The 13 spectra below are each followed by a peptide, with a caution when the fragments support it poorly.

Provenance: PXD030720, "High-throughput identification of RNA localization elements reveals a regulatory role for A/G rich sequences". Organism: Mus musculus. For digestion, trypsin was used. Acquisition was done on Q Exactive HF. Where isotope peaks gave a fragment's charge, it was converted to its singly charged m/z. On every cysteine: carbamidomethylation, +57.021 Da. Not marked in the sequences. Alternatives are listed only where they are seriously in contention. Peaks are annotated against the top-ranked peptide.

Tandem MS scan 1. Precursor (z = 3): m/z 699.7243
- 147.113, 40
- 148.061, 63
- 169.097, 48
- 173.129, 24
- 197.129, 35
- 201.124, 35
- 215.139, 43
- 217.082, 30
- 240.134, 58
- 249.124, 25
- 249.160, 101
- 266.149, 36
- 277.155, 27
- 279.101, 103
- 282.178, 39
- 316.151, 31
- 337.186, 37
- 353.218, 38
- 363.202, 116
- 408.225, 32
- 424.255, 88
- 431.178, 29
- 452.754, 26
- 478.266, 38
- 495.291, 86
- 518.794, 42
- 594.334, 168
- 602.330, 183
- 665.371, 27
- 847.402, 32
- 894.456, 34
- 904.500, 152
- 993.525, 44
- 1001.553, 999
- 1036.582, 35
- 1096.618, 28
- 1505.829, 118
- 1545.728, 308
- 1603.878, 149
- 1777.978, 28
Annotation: 594.334 (y6); 665.371 (y7); 904.500 (y10); 452.754 (y10(2+)); 1001.553 (y11); 1505.829 (y17); 240.134 (b3); 353.218 (b4); 424.255 (b5); 495.291 (b6); 1096.618 (b13); 169.097 (int AP); 266.149 (int APP); 337.186 (int AAPP); 363.202 (int APPP); 408.225 (int PAPAA)
Possible peptides:
1) AAPLAAPPPAPAAPPAAAPPAGPR: probable, 90%
Molecular formula: C97H153N27O25

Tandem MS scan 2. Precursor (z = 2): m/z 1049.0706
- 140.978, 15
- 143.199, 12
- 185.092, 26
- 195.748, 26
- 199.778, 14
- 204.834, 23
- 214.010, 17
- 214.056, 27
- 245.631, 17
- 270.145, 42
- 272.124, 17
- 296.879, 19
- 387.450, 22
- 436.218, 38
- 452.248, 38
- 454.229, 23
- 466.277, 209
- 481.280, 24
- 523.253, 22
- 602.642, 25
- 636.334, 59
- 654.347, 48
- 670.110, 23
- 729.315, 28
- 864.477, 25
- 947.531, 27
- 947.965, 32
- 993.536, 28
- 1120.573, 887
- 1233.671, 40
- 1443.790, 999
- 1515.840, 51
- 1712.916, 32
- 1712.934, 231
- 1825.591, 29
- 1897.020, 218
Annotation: 466.277 (y4); 1120.573 (y11); 1233.671 (y12); 1443.790 (y14); 1712.934 (y17); 1897.020 (y19); 654.347 (b7); 864.477 (b9); 636.334 (b7-H2O); 185.092 (int SP); 270.145 (int PTA); 272.124 (int SPS); 454.229 (int PSPTA)
Possible peptides:
1) LSPSPTAPILPSGPSTQPPPR: probable, 90%
Molecular formula: C94H153N25O29

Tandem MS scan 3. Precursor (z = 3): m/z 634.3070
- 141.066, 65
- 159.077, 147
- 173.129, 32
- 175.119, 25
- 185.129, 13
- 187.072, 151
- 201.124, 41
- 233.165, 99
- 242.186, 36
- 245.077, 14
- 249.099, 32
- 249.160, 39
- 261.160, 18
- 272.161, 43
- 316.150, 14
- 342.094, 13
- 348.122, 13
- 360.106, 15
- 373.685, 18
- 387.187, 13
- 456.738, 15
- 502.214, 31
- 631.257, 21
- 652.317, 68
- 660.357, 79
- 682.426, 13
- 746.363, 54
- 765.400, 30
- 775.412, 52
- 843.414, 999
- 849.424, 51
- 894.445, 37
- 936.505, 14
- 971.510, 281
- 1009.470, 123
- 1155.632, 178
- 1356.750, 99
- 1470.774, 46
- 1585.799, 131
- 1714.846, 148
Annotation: 175.119 (y1); 746.363 (y6); 373.685 (y6(2+)); 843.414 (y7); 971.510 (y8); 1155.632 (y10); 1470.774 (y13); 1585.799 (y14); 1714.846 (y15); 187.072 (b2); 316.150 (y5-H2O(2+)); 159.077 (a2); 173.129 (int SL-CO); 185.129 (int LA); 201.124 (int SL); 242.186 (int IK); 245.077 (int ED); 272.161 (int SLA); 342.094 (int EDD-H2O); 360.106 (int EDD); 387.187 (int DSLA)
Possible peptides:
1) GEEDDSLAIKPPQQMSR: secure, 99%
Molecular formula: C78H129N23O30S

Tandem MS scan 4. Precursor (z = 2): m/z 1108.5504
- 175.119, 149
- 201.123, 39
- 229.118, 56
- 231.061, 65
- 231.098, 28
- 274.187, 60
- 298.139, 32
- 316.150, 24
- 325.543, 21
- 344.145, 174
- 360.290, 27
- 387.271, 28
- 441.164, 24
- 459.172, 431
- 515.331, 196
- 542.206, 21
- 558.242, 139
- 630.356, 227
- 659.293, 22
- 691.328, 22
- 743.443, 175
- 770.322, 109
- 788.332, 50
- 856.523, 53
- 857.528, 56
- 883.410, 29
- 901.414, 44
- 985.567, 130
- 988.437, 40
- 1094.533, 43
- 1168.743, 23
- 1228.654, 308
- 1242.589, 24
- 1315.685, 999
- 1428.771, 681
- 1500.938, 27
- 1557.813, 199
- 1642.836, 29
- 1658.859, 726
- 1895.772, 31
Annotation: 175.119 (y1); 274.187 (y2); 387.271 (y3); 515.331 (y4); 630.356 (y5); 743.443 (y6); 856.523 (y7); 985.567 (y8); 1228.654 (y10); 1315.685 (y11); 1428.771 (y12); 1557.813 (y13); 1658.859 (y14); 231.061 (b2); 344.145 (b3); 459.172 (b4); 558.242 (b5); 659.293 (b6); 788.332 (b7); 901.414 (b8); 441.164 (b4-H2O); 770.322 (b7-H2O); 883.410 (b8-H2O); 316.150 (a3); 201.123 (int VT); 229.118 (int DL); 231.098 (int TE); 857.528 (y7+i)
Possible peptides:
1) DDLDVTELSNEELLDQLVR: secure, 99%
Molecular formula: C93H154N24O38

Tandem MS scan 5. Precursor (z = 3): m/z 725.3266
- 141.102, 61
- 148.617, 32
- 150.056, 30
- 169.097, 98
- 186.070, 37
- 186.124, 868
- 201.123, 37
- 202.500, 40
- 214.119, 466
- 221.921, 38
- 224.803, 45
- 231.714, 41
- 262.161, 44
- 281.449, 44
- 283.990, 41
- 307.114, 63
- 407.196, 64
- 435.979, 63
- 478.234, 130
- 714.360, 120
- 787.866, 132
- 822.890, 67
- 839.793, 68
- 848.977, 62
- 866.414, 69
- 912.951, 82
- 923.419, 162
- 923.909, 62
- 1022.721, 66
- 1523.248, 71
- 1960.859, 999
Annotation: 407.196 (y3); 478.234 (y4); 714.360 (y6); 923.419 (y17(2+)); 1960.859 (y18); 214.119 (b2); 186.124 (a2)
Possible peptides:
1) NVDDSASEESNQALHVAMEK: probable, 90%
Molecular formula: C87H140N26O37S

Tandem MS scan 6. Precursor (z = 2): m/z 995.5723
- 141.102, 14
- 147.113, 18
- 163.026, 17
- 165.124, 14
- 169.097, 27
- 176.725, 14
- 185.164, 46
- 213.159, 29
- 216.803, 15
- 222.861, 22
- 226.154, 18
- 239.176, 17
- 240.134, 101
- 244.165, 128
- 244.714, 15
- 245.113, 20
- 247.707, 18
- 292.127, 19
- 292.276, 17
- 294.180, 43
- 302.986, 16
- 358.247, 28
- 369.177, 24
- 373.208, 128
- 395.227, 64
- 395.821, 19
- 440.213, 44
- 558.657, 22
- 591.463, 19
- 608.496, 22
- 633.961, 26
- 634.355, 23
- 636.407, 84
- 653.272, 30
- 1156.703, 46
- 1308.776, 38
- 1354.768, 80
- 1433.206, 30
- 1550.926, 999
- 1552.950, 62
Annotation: 147.113 (y1); 244.165 (y2); 636.407 (y6); 1156.703 (y12); 1550.926 (y16); 369.177 (b4); 440.213 (b5); 226.154 (y2-H2O); 141.102 (int PA-CO); 169.097 (int PA); 240.134 (int PAA); 294.180 (int PPV); 395.227 (int PPVT)
Possible peptides:
1) AEPAAPPVTPAAPALPPVVPK: probable, 90%
Molecular formula: C94H152N22O25

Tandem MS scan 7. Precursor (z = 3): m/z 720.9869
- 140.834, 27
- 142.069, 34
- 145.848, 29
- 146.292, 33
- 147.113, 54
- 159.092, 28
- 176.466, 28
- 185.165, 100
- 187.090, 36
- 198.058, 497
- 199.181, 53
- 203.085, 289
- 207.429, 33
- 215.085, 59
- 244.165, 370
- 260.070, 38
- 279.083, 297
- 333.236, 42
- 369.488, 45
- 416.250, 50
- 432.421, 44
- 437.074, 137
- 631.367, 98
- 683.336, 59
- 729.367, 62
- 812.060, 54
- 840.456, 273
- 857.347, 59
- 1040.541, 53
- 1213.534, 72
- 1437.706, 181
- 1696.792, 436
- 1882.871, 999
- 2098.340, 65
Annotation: 147.113 (y1); 244.165 (y2); 416.250 (y4); 840.456 (y8); 1040.541 (y10); 1437.706 (y13); 1696.792 (y16); 1882.871 (y17); 279.083 (b2); 215.085 (b2-CH4SO); 159.092 (Imm-W)
Possible peptides:
1) MM(+15.99)WGSDPYHAEPQQAATPK: uncertain, 50%
2) M(+15.99)MWGSDPYHAEPQQAATPK: uncertain, 40%
The doubt is over which residue is modified.

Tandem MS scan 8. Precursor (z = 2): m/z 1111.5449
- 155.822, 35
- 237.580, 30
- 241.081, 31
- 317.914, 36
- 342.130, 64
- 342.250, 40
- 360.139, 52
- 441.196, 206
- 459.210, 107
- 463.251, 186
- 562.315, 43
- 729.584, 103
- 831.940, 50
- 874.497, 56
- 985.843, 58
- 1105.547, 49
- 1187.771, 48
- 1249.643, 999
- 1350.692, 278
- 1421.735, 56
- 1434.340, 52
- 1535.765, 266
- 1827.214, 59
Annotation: 463.251 (y4); 562.315 (y5); 874.497 (y9); 1249.643 (y12); 1350.692 (y13); 1421.735 (y14); 1535.765 (y15); 360.139 (b3); 459.210 (b4); 241.081 (b2-H2O); 342.130 (b3-H2O); 441.196 (b4-H2O)
Possible peptides:
1) EETVVENATPDYAAGLVSTQK: probable, 90%
Molecular formula: C95H152N24O37

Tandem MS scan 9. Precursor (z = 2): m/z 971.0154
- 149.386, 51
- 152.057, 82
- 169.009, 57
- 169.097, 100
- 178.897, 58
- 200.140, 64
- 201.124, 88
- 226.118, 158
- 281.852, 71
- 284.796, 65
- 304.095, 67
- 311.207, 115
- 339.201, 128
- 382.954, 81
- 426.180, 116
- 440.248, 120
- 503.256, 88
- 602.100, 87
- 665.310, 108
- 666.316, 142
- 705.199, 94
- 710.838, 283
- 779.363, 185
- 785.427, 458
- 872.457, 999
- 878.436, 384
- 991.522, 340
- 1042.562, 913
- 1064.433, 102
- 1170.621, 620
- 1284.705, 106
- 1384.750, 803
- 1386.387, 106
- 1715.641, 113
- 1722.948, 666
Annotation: 785.427 (y7); 872.457 (y8); 1042.562 (y10); 1170.621 (y11); 1384.750 (y13); 1722.948 (y17); 426.180 (b5-H2O); 169.097 (int PA); 201.124 (int SL); 226.118 (int PQ); 339.201 (int PAGL); 440.248 (int PAGLT)
Possible peptides:
1) SMPAGLTLQAVSPQSLQGR: probable, 90%
Molecular formula: C82H141N25O27S

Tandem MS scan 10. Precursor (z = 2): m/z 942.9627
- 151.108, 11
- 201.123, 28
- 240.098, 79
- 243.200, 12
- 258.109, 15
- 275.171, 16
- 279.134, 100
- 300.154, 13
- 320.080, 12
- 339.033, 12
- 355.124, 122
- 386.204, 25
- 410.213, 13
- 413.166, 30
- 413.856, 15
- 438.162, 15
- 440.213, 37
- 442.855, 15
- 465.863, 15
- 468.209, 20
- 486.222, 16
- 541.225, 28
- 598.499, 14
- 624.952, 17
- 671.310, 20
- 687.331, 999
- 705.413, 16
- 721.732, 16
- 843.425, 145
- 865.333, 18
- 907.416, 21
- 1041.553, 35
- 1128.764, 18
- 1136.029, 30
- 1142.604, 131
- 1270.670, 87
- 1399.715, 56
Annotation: 275.171 (y2); 687.331 (y6); 843.425 (y8); 1041.553 (y10); 1142.604 (y11); 1270.670 (y13); 1399.715 (y14); 258.109 (b2); 486.222 (b4); 386.204 (y3-H2O); 240.098 (b2-H2O); 355.124 (b3-H2O); 468.209 (b4-H2O); 201.123 (int TV); 300.154 (int LEG); 413.166 (int PGEE); 541.225 (int PGEEQ)
Possible peptides:
1) EQDLEGATVVGVPGEEQK: probable, 90%
Molecular formula: C79H129N21O32

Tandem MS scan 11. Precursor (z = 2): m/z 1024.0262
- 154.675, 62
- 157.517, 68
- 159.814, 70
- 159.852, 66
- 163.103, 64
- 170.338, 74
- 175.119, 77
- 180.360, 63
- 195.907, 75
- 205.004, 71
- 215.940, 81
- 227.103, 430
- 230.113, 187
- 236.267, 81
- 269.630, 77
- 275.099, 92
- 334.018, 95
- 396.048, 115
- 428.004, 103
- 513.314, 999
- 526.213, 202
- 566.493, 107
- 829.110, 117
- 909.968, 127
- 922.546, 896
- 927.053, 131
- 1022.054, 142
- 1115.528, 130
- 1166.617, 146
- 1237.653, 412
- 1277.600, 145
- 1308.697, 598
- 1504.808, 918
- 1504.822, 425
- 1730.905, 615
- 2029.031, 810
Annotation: 175.119 (y1); 513.314 (y5); 922.546 (y9); 1166.617 (y11); 1237.653 (y12); 1308.697 (y13); 1504.808 (y15); 1730.905 (y17); 230.113 (b2); 526.213 (b5-NH3); 227.103 (int PE)
Possible peptides:
1) QTSPEPVAADEPAQLPAAVR: probable, 90%
Molecular formula: C88H143N25O31

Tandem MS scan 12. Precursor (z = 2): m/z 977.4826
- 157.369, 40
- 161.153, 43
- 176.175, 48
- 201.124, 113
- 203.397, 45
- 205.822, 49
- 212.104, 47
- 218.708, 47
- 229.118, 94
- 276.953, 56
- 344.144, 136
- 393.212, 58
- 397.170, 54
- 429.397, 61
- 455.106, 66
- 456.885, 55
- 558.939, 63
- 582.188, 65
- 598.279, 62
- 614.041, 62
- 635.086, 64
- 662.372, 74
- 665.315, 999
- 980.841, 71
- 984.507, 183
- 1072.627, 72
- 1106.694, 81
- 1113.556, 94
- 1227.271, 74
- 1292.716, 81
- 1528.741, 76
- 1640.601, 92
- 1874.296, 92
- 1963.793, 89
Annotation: 984.507 (y11); 1113.556 (y12); 229.118 (b2); 344.144 (b3); 201.124 (a2)
Possible peptides:
1) DIDLGPVMEGGPVGAGDVQK: uncertain, 60%

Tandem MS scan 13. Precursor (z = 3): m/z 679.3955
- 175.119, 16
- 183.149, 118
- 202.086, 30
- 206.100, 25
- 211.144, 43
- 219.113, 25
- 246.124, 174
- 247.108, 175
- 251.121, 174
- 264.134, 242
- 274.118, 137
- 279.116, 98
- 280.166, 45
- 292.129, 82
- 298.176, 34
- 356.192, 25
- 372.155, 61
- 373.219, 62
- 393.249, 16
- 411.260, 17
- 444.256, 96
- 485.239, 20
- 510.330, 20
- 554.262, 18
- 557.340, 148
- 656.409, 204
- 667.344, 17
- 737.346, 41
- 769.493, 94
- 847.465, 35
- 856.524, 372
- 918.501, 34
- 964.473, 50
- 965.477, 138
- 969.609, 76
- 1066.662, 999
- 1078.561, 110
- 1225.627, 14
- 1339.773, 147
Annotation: 175.119 (y1); 373.219 (y3); 444.256 (y4); 356.192 (y3-NH3)
Possible peptides:
1) TIPSTQVRVILGRGGGATPR: uncertain, 60%